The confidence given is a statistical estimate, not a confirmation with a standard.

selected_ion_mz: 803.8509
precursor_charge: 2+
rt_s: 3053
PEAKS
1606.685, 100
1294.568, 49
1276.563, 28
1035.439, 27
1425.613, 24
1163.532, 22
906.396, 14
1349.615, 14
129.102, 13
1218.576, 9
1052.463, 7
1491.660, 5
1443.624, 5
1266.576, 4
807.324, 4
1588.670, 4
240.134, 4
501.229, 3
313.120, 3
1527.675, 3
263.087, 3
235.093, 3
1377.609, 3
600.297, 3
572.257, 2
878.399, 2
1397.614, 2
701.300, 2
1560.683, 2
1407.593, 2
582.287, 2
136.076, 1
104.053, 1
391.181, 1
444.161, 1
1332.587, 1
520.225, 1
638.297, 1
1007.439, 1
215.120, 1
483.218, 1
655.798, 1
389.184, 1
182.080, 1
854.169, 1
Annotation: 104.05 (imm(M)); 136.08 (imm(Y)); 182.08 (y1); 235.09 (internal-MM-CO); 263.09 (internal-MM); 313.12 (y2); 389.18 (internal-EKM); 391.18 (internal-KMM); 444.16 (y3); 520.23 (internal-EKMM); 572.26 (y4); 638.30 (y10++); 701.30 (y5); 807.32 (b7); 878.40 (a8); 906.40 (b8); 1007.44 (a9); 1035.44 (b9); 1163.53 (b10); 1266.58 (a11); 1276.56 (b11-H2O); 1294.57 (b11); 1397.61 (a12); 1407.59 (b12-H2O); 1425.61 (b12); 1491.66 (y12); 1606.69 (precursor)
Assignment: DSETRSMVEKMMY
Est. probability: 99%
Modifications: none | Molecular formula: C65H107N17O24S3 | Calculated monoisotopic mass: 1605.6837 Da | Cleavages seen: 8 of 12 | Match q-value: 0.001 | Protein: Nuclear migration protein nudC (NUDC, Q9Y266) | Residues: 280-292 | Species: Homo sapiens | Observed mass: 1605.687 Da | Order not shown by the fragments: S2-E3, T4-M7

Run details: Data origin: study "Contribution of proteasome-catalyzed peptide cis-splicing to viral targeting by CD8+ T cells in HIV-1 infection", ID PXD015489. The sample was obtained from Homo sapiens. Experimental condition: strain: C8166; material: T cell line cells; treatment: uninfected; extract: HLA class I-bound peptides (W6/32 immunoprecipitation). The peptides were analyzed without enzymatic digestion. MS instrument: Orbitrap Fusion Lumos.